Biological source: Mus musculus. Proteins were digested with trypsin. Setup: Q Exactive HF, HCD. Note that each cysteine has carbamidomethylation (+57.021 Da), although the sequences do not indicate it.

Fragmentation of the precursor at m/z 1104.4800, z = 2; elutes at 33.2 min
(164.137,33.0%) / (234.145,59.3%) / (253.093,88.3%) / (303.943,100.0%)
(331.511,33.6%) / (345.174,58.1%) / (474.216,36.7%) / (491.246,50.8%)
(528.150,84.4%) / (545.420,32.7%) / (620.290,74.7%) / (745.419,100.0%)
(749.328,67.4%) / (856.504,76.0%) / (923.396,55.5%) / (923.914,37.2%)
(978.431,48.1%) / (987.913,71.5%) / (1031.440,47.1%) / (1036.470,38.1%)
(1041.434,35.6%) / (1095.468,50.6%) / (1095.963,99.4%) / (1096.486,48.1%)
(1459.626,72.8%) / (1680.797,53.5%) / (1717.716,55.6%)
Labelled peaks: y2 234.145 | b2 253.093 | y3-H2O 345.174 | y4-NH3 474.216 | y4 491.246 | b4 528.150 | y5 620.290 | y6 749.328 | b14^2+ 923.396 | y15^2+ 978.431 | b15^2+ 987.913 | b16^2+ 1031.440 | y8 1041.434 | precursor-H2O^2+ 1095.468 | precursor-NH3^2+ 1095.963 | b11 1459.626 | y13 1680.797 | b13 1717.716
ID: HDCDLLREQYEEEQESK
Assignment confidence: 99%
Modifications: only the fixed ones | Formula: C90H138N26O37S | Calculated monoisotopic mass: 2206.9437 Da | Share of listed intensity explained: 69% | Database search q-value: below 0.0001 | Protein: Myosin-2 (Myh2, G3UW82)